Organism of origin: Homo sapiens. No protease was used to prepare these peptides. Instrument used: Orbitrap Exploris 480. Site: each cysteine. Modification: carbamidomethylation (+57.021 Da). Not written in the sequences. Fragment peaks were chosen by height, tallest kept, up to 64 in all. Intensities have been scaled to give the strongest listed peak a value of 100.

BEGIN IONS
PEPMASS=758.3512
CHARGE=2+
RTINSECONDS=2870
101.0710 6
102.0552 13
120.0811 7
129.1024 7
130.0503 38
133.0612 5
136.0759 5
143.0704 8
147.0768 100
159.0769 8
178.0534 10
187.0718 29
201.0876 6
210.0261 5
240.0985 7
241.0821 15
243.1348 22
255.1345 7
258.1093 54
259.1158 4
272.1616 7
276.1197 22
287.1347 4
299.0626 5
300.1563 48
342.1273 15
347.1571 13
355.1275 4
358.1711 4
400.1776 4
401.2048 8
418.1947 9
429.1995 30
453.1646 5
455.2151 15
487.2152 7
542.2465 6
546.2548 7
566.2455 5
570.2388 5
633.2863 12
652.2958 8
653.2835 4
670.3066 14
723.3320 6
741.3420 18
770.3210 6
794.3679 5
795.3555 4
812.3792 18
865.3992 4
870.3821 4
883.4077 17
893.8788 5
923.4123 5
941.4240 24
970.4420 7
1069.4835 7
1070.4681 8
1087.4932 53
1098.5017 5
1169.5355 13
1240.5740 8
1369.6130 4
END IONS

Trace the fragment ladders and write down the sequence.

At charge 2+, a precursor m/z of 758.3512 gives a neutral mass of 1514.688 Da.

y ladder (C-terminus first), start = water + proton (19.018):
y1 147.0768: +128.0590 = Q
y2 276.1197: +129.0429 = E
y3 347.1571: +71.0374 = A
y4 418.1947: +71.0376 = A
y5 546.2548: +128.0601 = Q
y6 633.2863: +87.0315 = S
y 1087.4932: +454.2069 = a gap, not read here
Beyond the last y ion, up to the whole peptide (MH+): 428.20 = a gap, not read here

Starting from a proton (1.007), the b series reads from the N-terminus:
b 187.0718: +186.0645 = possibly W, or A + D, or E + G
b 300.1563: +113.0845 = L/I
b 429.1995: +129.0432 = E
b 770.3210: +341.1215 = a gap, not read here
b 883.4077: +113.0867 = L/I
b 970.4420: +87.0343 = S
b 1098.5017: +128.0597 = Q
b 1169.5355: +71.0338 = A
b 1240.5740: +71.0385 = A
b 1369.6130: +129.0390 = E
Delta mass, final b ion to full peptide (MH+ minus water): 128.07 = Q

These singly charged ions give only part of the sequence: [186.0645]LE[341.1215]LSQAAEQ. I and L are not distinguished.

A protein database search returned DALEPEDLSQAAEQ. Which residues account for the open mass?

Gap 186.0645 -> DA (186.064)
Gap 341.1215 -> PED (341.122)
Whole peptide: calculated 1514.674 Da, measured 1514.688.

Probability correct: 90%
Assignments: imm Q = 101.0710; imm E = 102.0552; y1-NH3+ = 130.0503; y1+ = 147.0768; a2+ = 159.0769; b2+ = 187.0718; internal AE = 201.0876; internal LE = 243.1348; y2-H2O+ = 258.1093; a3+ = 272.1616; y2+ = 276.1197; internal SQA = 287.1347; b3+ = 300.1563; y3+ = 347.1571; internal SQAA = 358.1711; a4+ = 401.2048; y4+ = 418.1947; b4+ = 429.1995; internal PEDL = 455.2151; internal PEDLS = 542.2465; y5+ = 546.2548; y6+ = 633.2863; internal PEDLSQ = 670.3066; b7+ = 770.3210; b8-H2O+ = 865.3992; b8+ = 883.4077; b9+ = 970.4420; y10-H2O+ = 1069.4835; y10-NH3+ = 1070.4681; y10+ = 1087.4932; b10+ = 1098.5017; b11+ = 1169.5355; b12+ = 1240.5740; b13+ = 1369.6130